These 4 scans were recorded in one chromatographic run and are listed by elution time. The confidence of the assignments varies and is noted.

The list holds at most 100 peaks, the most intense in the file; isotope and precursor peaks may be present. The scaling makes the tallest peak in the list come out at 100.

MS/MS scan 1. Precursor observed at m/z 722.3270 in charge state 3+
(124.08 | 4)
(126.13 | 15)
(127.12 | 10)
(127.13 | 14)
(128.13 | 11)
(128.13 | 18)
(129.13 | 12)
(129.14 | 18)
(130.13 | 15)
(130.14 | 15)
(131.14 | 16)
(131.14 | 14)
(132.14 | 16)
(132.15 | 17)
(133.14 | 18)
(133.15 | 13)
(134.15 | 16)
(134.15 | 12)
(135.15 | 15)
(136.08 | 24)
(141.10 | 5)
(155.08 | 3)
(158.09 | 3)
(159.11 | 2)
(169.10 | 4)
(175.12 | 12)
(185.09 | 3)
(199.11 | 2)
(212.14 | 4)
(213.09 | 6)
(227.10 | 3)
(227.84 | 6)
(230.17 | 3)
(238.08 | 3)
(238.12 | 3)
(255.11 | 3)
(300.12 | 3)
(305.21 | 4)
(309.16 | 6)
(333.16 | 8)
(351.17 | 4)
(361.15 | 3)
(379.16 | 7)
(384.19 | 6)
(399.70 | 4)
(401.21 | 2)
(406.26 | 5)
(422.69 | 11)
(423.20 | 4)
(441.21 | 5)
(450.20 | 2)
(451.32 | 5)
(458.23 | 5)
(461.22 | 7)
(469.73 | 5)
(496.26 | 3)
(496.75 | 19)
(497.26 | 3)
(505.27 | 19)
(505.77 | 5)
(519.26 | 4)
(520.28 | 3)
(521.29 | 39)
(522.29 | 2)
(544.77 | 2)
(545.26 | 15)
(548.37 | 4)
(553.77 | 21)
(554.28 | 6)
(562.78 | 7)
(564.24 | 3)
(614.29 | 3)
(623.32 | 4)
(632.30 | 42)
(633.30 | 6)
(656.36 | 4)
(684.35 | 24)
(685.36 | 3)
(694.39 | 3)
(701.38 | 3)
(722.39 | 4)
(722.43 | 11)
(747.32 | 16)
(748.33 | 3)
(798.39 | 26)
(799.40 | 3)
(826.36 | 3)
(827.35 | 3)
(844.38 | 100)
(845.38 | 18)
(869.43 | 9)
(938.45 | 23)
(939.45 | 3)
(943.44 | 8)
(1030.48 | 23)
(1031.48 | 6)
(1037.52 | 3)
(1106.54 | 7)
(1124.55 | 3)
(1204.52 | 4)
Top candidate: [TMTpro]-TDYNAS[Phospho]VSVPDSSGPER (99%)
What each peak is:
126.13  reporter
127.12  reporter
127.13  reporter
128.13  reporter
128.13  reporter
129.13  reporter
129.14  reporter
130.13  reporter
130.14  reporter
131.14  reporter
131.14  reporter
132.14  reporter
132.15  reporter
133.14  reporter
133.15  reporter
134.15  reporter
134.15  reporter
135.15  reporter
136.08  immonium Y
155.08  int. GP
158.09  y1-NH3
175.12  y1
185.09  int. PD-CO
199.11  int. PE-CO
213.09  int. PD
227.10  int. PE
300.12  int. PDS
305.21  cleaved tag
384.19  y3-NH3
401.21  y3
406.26  b1
422.69  y8^2
423.20  y8^2 M+1
441.21  y4-NH3
458.23  y4
521.29  b2
522.29  b2 M+1
545.26  y5
614.29  y6-H2O
632.30  y6
633.30  y6 M+1
656.36  a3
684.35  b3
685.36  b3 M+1
747.32  y7
748.33  y7 M+1
798.39  b4
799.40  b4 M+1
826.36  y8-H2O
827.35  y8-NH3
844.38  y8
845.38  y8 M+1
869.43  b5
938.45  b6-H3PO4
939.45  b6-H3PO4 M+1
943.44  y9
1030.48  y10
1031.48  y10 M+1
1037.52  b7-H3PO4
1124.55  b8-H3PO4
1204.52  b8-H2O

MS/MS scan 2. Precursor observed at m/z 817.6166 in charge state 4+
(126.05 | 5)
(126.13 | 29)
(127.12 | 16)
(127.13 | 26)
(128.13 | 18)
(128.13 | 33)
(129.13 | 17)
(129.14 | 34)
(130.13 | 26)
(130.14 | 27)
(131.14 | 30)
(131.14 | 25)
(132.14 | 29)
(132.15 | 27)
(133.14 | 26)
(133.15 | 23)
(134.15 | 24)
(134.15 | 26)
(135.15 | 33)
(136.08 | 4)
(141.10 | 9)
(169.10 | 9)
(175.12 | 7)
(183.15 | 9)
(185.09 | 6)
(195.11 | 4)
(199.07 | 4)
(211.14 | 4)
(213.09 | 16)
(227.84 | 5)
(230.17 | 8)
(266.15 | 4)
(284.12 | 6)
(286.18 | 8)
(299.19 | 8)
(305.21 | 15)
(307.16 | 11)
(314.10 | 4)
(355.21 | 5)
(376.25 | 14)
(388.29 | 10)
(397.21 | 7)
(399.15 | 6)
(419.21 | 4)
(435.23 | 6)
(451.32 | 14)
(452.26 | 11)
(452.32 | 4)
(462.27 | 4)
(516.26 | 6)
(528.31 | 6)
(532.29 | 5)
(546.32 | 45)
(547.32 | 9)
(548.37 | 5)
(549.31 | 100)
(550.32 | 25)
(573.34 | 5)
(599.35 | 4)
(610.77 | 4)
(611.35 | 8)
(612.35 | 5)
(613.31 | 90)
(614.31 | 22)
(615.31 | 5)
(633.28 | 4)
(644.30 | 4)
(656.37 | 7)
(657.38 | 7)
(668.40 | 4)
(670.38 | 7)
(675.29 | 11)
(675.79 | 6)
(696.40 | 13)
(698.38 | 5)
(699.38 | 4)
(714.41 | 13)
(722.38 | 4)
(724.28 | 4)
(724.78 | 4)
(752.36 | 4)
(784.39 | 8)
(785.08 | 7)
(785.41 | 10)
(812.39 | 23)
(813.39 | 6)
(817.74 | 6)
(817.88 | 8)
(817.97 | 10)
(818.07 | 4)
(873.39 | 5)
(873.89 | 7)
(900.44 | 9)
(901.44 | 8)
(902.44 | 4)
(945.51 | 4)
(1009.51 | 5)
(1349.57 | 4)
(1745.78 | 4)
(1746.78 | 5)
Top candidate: [TMTpro]-ATS[Phospho]PAPDADS[Phospho]C[Carbamidomethyl]C[Carbamidomethyl]K[TMTpro]EPLADPPPM[Oxidation]R (90%)
What each peak is:
126.13  reporter
127.12  reporter
127.13  reporter
128.13  reporter
128.13  reporter
129.13  reporter
129.14  reporter
130.13  reporter
130.14  reporter
131.14  reporter
131.14  reporter
132.14  reporter
132.15  reporter
133.14  reporter
133.15  reporter
134.15  reporter
134.15  reporter
135.15  reporter
175.12  y1
266.15  int. PAP
284.12  int. APD
305.21  cleaved tag
307.16  y5^2
355.21  y3-CH4SO
376.25  b1
397.21  int. PLAD
399.15  int. PDAD
419.21  y3
452.26  y4-CH4SO
516.26  y4
546.32  b3-H3PO4
547.32  b3-H3PO4 M+1
549.31  y5-CH4SO
550.32  y5-CH4SO M+1
613.31  y5
614.31  y5 M+1
615.31  y5 M+2
644.30  b3
714.41  b5-H3PO4
722.38  int. C[Carbamidomethyl]K[TMTpro]E
784.39  a5
812.39  b5
813.39  b5 M+1
945.51  y9-CH4SO
1009.51  y9

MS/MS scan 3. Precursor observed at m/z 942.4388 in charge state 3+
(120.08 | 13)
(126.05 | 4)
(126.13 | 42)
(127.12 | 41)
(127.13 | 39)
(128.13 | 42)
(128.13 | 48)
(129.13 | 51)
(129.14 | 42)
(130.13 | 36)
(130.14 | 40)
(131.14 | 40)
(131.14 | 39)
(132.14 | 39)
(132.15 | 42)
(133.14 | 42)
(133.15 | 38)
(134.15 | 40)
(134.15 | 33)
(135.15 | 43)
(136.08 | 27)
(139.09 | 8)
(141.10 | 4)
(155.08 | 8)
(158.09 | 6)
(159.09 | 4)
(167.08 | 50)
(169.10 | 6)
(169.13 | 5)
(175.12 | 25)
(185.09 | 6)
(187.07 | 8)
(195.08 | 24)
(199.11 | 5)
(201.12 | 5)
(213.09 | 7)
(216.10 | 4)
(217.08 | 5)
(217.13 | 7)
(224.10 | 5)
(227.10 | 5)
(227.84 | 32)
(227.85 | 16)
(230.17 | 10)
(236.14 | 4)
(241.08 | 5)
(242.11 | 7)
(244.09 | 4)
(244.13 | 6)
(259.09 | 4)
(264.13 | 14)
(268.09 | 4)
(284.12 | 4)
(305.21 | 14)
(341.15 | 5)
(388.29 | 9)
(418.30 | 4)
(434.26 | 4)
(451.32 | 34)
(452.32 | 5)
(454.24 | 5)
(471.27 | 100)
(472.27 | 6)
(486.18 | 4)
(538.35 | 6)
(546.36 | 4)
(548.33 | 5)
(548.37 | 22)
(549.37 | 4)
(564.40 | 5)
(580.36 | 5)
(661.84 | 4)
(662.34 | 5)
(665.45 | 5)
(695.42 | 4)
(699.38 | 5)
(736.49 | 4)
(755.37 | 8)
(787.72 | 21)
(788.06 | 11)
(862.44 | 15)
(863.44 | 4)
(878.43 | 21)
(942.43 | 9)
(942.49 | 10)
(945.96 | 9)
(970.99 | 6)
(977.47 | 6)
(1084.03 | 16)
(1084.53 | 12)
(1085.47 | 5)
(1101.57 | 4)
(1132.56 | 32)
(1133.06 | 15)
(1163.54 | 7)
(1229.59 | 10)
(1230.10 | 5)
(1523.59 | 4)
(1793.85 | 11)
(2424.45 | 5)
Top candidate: [Acetyl]-AS[Phospho]PSPPPESK[TMTpro]EEWDYLDPAQR (50%); [Acetyl]-ASPS[Phospho]PPPESK[TMTpro]EEWDYLDPAQR (45%)
Localization is not certain.
What each peak is (best match):
126.13  reporter
127.12  reporter
127.13  reporter
128.13  reporter
128.13  reporter
129.13  reporter
129.14  reporter
130.13  reporter
130.14  reporter
131.14  reporter
131.14  reporter
132.14  reporter
132.15  reporter
133.14  reporter
133.15  reporter
134.15  reporter
134.15  reporter
135.15  reporter
136.08  immonium Y
158.09  y1-NH3
159.09  immonium W
175.12  y1
236.14  y4^2
284.12  int. DPA
305.21  cleaved tag
454.24  y4-NH3
471.27  y4
472.27  y4 M+1
699.38  y6
862.44  y7
863.44  y7 M+1
942.43  p^3
970.99  y13^2
977.47  y8
1084.03  y15^2
1084.53  y15^2 M+1
1132.56  y16^2
1133.06  y16^2 M+1
1163.54  y9

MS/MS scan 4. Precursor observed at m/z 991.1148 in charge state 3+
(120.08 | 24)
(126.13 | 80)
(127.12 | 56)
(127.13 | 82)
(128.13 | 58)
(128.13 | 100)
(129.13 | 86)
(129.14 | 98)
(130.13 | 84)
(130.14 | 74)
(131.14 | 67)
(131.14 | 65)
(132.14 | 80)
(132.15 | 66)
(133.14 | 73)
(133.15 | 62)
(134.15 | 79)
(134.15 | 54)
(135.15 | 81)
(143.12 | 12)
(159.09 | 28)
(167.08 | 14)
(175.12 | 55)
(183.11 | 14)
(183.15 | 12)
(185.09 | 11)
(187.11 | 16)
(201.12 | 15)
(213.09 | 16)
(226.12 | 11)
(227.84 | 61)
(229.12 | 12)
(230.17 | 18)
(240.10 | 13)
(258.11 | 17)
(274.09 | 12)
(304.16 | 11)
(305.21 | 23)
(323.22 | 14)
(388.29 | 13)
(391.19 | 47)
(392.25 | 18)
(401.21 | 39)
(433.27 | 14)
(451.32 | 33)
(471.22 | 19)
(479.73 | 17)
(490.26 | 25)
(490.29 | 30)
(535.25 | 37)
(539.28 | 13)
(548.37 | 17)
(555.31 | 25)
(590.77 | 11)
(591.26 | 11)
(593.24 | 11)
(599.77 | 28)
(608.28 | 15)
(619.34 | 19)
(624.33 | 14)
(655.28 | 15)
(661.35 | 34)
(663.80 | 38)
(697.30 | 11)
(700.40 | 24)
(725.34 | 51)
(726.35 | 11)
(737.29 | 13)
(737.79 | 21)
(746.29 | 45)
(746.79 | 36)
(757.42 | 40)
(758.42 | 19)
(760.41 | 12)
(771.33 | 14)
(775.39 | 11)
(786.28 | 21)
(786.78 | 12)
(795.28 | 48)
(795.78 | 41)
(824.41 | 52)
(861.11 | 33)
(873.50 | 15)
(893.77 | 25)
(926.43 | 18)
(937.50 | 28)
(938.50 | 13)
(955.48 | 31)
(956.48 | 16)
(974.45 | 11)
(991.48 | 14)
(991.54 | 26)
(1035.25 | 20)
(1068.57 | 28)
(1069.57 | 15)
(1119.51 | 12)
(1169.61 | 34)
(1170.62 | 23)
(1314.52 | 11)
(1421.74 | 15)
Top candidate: [TMTpro]-SM[Oxidation]ADVLGDGGNS[Phospho]SLTIS[Phospho]EGPIVSER (55%); [TMTpro]-SM[Oxidation]ADVLGDGGNSS[Phospho]LTIS[Phospho]EGPIVSER (40%)
Localization is not certain.
What each peak is (best match):
126.13  reporter
127.12  reporter
127.13  reporter
128.13  reporter
128.13  reporter
129.13  reporter
129.14  reporter
130.13  reporter
130.14  reporter
131.14  reporter
131.14  reporter
132.14  reporter
132.15  reporter
133.14  reporter
133.15  reporter
134.15  reporter
134.15  reporter
135.15  reporter
175.12  y1
304.16  y2
305.21  cleaved tag
391.19  y3
392.25  b1
490.26  y4
539.28  b2
661.35  b4-CH4SO
700.40  y6
725.34  b4
726.35  b4 M+1
757.42  y7
758.42  y7 M+1
760.41  b5-CH4SO
824.41  b5
873.50  b6-CH4SO
937.50  b6
938.50  b6 M+1
955.48  y9-H3PO4
956.48  y9-H3PO4 M+1
1068.57  y10-H3PO4
1069.57  y10-H3PO4 M+1
1169.61  y11-H3PO4
1170.62  y11-H3PO4 M+1

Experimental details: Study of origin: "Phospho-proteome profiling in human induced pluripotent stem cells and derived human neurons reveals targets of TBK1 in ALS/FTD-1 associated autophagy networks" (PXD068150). The sample is from Homo sapiens. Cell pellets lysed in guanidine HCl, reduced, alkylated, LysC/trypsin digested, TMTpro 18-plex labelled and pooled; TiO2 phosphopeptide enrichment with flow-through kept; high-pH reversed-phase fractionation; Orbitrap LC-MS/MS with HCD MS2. Sample details: method: TMTpro 18-plex, Orbitrap HCD MS2. Proteolysis was carried out with trypsin. The peptide ions were fragmented by HCD.